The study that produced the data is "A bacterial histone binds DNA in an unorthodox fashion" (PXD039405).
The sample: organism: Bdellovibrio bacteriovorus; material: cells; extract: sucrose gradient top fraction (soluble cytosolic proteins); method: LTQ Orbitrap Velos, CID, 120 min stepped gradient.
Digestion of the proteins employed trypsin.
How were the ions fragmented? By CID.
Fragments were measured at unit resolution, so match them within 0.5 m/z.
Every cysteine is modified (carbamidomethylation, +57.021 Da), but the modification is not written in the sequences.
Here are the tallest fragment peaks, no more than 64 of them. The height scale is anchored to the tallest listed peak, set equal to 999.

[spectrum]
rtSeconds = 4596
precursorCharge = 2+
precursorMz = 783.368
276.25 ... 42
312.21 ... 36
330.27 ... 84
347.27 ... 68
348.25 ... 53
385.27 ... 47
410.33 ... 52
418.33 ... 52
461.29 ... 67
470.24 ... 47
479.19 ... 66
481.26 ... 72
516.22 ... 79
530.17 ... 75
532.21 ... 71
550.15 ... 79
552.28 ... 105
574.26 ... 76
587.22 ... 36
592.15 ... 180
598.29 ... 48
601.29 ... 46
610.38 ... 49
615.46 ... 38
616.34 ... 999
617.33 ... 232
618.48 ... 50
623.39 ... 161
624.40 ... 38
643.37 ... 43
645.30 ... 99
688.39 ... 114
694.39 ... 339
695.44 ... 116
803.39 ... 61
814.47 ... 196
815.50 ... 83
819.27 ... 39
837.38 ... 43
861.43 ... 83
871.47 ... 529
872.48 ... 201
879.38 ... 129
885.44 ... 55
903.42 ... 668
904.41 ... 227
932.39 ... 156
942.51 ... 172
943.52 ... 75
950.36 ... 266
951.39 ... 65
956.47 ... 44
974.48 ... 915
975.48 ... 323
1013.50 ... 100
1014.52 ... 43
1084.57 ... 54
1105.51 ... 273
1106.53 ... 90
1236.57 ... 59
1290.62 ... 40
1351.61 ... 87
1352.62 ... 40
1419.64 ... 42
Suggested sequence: ITDMMAESAPTAAEK
Assignment confidence: confident, 99%
Also possible: none found
PTMs: none; Source protein: Flagellar motor switch protein FliG C-terminal domain-containing protein (B9G79_14110, A0A1Z3NB04); Position in protein: 103-117; Precursor neutral mass: 1564.721 Da; Residues the ladder does not order: I1-T2, E7-S8, P10-T11
Explained peaks: y2 (276.25), b3-H2O (312.21), b3 (330.27), y3 (347.27), y4 (418.33), b4 (461.29), b5-H2O (574.26), b5 (592.15), y6-H2O (598.29), y6 (616.34), y6 isotope (617.33), b6-H2O (645.30), b8-H2O (861.43), b8 (879.38), y9-H2O (885.44), y9 (903.42), y9 isotope (904.41), b9-H2O (932.39), b9 (950.36), b9 isotope (951.39), y10-H2O (956.47), y10 (974.48), y10 isotope (975.48), y11 (1105.51), y11 isotope (1106.53), y12 (1236.57), b13 (1290.62), y13 (1351.61), y13 isotope (1352.62), b14 (1419.64)